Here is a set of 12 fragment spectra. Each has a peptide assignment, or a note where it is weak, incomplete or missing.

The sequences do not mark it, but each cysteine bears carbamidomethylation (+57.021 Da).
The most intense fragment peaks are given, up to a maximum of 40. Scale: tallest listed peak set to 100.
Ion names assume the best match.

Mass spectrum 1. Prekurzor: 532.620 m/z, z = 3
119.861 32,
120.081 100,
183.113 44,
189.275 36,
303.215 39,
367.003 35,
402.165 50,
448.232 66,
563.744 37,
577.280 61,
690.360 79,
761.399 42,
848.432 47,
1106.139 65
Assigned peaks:
448.232,y3
577.280,y4
690.360,y5
761.399,y6
848.432,y7
Top hit: TSYLAVLSAIECLR (good)
Molecular formula: C70H118N18O22S
Theoretical neutral mass: 1594.8389 Da

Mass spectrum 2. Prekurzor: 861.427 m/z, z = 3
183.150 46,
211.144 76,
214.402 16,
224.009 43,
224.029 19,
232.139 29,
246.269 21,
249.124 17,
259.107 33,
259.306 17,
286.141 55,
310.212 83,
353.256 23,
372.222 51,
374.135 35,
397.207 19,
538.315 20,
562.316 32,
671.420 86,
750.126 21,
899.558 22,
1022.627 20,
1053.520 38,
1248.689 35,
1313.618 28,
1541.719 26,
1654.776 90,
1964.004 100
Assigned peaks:
232.139,y2
286.141,b3
310.212,int(PLV)
397.207,int(DAPL)
1053.520,y9
1313.618,y11
1541.719,y13
1654.776,y14
1964.004,y17
Top hit: GVEFDAPLVLDLMEGCYLAEKGR (good)
Molecular formula: C114H180N28O36S2
Theoretical neutral mass: 2581.2556 Da

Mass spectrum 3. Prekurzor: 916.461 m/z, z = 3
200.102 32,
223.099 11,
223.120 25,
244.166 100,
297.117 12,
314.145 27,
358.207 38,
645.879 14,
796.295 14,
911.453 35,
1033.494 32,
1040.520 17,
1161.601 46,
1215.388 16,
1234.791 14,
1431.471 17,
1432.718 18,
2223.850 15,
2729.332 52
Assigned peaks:
200.102,b2
244.166,y2
297.117,b3-17
314.145,b3
358.207,y3
1033.494,y9
1161.601,y10
Top hit: QANIGNAHAITVCVHKEFGVQDNPK (good)
Molecular formula: C118H187N37O37S
Theoretical neutral mass: 2746.3609 Da

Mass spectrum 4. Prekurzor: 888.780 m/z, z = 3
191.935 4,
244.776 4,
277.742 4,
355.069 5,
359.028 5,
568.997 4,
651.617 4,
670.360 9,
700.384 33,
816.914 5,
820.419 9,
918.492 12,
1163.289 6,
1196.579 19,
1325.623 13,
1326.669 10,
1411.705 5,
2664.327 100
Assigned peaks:
670.360,b13^2
700.384,b7
918.492,y8
1196.579,y10
1325.623,y11
2664.327,prec
Top hit: RGFGGPKPVEEGKEYDVEVTEVSR (tentative)

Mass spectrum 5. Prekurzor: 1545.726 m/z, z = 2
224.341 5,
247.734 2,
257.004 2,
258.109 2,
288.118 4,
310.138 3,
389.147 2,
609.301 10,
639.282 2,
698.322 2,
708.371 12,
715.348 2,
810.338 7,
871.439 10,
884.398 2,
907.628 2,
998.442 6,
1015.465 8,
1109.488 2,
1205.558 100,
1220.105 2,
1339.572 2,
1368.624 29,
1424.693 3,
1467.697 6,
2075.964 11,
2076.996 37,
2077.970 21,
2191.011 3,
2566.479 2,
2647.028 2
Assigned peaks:
258.109,int(EQ)
310.138,int(PPD)
389.147,int(MEQ)
609.301,int(PPDWI)
639.282,y6
698.322,b6-17
708.371,int(PPDWIV)
715.348,b6
810.338,y8
884.398,b7-17
998.442,b8-17
1015.465,b8
1205.558,y13
1368.624,y14
1467.697,y15
2075.964,y20
Top hit: VMEQLNWNPPDWIVYPGGALGNTSSCGK (good)
Molecular formula: C137H204N36O42S2
Theoretical neutral mass: 3089.4375 Da

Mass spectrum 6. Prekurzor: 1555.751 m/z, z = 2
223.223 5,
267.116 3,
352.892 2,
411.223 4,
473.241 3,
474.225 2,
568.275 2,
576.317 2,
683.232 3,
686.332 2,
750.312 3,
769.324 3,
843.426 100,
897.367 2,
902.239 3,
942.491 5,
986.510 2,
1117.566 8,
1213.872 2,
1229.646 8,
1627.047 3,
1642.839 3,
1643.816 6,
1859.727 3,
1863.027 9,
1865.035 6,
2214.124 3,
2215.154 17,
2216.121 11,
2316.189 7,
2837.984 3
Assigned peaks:
267.116,a2
411.223,y3
473.241,int(PDFL)
683.232,b6
843.426,y7
897.367,b8
942.491,y8
1229.646,y11
1642.839,y15
2214.124,y20
Top hit: MYESDGITPDFLVEQGVISSVPSTFYTK (good)
Molecular formula: C141H212N30O47S
Theoretical neutral mass: 3109.4842 Da

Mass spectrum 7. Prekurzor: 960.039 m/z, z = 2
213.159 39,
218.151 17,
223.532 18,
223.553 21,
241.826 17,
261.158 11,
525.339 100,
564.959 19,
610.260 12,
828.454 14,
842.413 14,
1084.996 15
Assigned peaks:
213.159,b2
218.151,y2
261.158,int(IF)
525.339,y5
828.454,y8
Top hit: VIIFLTADAFGVM[Oxidation]PPIAK (tentative)

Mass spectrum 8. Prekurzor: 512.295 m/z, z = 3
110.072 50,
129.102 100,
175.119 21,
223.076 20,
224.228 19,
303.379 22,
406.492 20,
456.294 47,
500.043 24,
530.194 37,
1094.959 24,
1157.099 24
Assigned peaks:
110.072,imm H
175.119,y1
456.294,y4
Top hit: KALTELTGHQPAIR (tentative)

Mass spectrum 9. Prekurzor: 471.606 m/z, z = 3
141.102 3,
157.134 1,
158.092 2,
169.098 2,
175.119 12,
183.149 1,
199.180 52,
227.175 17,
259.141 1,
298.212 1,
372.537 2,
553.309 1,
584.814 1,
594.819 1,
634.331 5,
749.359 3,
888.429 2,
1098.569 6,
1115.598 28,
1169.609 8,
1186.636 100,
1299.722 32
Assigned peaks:
141.102,int(AP-28)
158.092,y1-17
169.098,int(AP)
175.119,y1
199.180,a2
227.175,b2
259.141,y2-17
298.212,b3
372.537,y9^3
584.814,y10-18^2
634.331,y5
749.359,y6
888.429,y7-17
1098.569,y9-17
1115.598,y9
1169.609,y10-17
1186.636,y10
1299.722,y11
Top hit: IIAPIRDMNLTR (firm)
Molecular formula: C61H109N19O17S
Theoretical neutral mass: 1411.7970 Da

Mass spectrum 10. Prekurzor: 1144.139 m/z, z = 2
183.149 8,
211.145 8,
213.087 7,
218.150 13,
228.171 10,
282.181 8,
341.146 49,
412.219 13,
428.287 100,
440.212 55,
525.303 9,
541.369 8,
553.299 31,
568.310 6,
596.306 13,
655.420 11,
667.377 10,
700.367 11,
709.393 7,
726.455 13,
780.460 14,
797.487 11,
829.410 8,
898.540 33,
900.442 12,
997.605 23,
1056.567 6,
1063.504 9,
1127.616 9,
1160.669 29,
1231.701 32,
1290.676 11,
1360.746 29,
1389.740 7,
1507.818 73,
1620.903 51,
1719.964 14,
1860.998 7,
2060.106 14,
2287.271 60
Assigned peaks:
211.145,b2-17
213.087,int(PD)
218.150,y2
228.171,b2
282.181,int(PLA)
341.146,int(PDQ)
428.287,y4
440.212,int(PDQV)
541.369,y5
553.299,int(PDQVI)
568.310,b5
655.420,y6
667.377,b6
700.367,int(PDQVIF)
726.455,y7
780.460,b7
797.487,y8
898.540,y9
997.605,y10
1056.567,b9
1127.616,b10
1160.669,y11
1231.701,y12
1290.676,b11
1360.746,y13
1389.740,b12
1507.818,y14
1620.903,y15
1719.964,y16
2060.106,y19
2287.271,prec
Top hit: VKPDQVIFEAYVTAANLPLAK (firm)
Molecular formula: C107H171N25O30
Theoretical neutral mass: 2286.2624 Da

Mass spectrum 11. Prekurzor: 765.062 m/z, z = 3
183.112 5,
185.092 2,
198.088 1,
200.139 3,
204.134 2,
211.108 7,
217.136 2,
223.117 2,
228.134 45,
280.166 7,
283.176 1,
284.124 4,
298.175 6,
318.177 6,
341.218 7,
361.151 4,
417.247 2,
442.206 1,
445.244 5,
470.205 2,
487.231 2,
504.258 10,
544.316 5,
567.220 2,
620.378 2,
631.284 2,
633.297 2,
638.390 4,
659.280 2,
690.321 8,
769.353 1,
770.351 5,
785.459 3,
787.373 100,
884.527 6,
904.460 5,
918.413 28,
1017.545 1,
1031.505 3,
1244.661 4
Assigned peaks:
185.092,int(PS)
200.139,a2
204.134,y2
211.108,b2-17
228.134,b2
280.166,int(LPS-18)
284.124,int(PGE)
298.175,int(LPS)
318.177,y3
341.218,b3
445.244,int(PSIF)
470.205,int(PGEW)
487.231,y4-17
504.258,y4
544.316,int(PSIFV)
620.378,b6-18
633.297,y5
638.390,b6
690.321,y6
769.353,y7-18
770.351,y7-17
785.459,b7
787.373,y7
884.527,b8
918.413,y8
1031.505,y9
1244.661,b12-18
Top hit: LNLPSIFVYGGTIMPGEWNGK (firm)
Molecular formula: C107H161N25O29S
Theoretical neutral mass: 2292.1613 Da

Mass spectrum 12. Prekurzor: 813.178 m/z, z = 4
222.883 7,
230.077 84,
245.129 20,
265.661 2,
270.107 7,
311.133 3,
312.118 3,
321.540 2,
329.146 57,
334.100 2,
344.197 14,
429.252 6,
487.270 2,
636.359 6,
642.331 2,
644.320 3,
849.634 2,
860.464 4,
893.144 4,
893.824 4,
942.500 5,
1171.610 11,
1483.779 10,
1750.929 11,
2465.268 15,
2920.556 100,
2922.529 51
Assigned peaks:
230.077,b2
245.129,int(PF)
265.661,y4^2
270.107,int(DGP)
311.133,b3-18
312.118,b3-17
329.146,b3
344.197,int(VPF)
429.252,y7^2
636.359,y11^2
642.331,y5-17
893.144,y25^3
1483.779,y13
1750.929,y16
2465.268,y23
Top hit: NDVPFVLAGSIRDDGPIPDVVTDVVEAQRR (good)
Molecular formula: C141H229N41O47
Theoretical neutral mass: 3248.6790 Da

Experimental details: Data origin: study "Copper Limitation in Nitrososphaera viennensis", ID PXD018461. The analysed material came from Nitrososphaera viennensis EN76. Digest: trypsin. Note that the instrument was Q Exactive Plus. Where isotope peaks gave a fragment's charge, it was converted to its singly charged m/z.